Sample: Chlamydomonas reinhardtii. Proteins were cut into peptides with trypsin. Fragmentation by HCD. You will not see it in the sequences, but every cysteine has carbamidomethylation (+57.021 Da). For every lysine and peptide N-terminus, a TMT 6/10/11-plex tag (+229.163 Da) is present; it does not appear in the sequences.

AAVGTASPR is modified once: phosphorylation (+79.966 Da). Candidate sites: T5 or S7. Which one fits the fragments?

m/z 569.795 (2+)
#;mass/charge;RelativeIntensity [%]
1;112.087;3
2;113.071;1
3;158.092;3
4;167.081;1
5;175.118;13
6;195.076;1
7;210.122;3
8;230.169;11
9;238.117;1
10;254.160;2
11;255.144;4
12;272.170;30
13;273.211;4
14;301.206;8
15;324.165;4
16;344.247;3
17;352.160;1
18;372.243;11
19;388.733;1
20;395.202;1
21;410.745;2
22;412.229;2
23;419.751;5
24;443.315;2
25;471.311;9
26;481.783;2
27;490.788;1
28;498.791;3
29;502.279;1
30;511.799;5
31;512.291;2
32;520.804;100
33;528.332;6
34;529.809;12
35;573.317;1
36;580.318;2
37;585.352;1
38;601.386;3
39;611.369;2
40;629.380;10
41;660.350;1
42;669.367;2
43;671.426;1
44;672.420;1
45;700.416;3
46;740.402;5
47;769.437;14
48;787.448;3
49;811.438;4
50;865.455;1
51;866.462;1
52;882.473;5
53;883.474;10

The site of modification is S7; the peptide is AAVGTAS[Phospho]PR. Ion evidence (b5+ at 629.380 and b6+ at 700.416) fits S7, not T5.

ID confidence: firm
Peak labels:
  175.118 y1+
  272.170 y2+
  301.206 b1+
  372.243 b2+
  471.311 b3+
  528.332 b4+
  629.380 b5+
  700.416 b6+
  158.092 y1-NH3+
  254.160 y2-H2O+
  255.144 y2-NH3+
  412.229 y4-H3PO4+
  669.367 y7-H3PO4+
  740.402 y8-H3PO4+
  611.369 b5-H2O+
  769.437 b7-H3PO4+
  273.211 a1+
  344.247 a2+
  443.315 a3+
  601.386 a5+
  672.420 a6+
  520.804 prec-H3PO4++
  112.087 imm(R-NH3)
  230.169 tag ion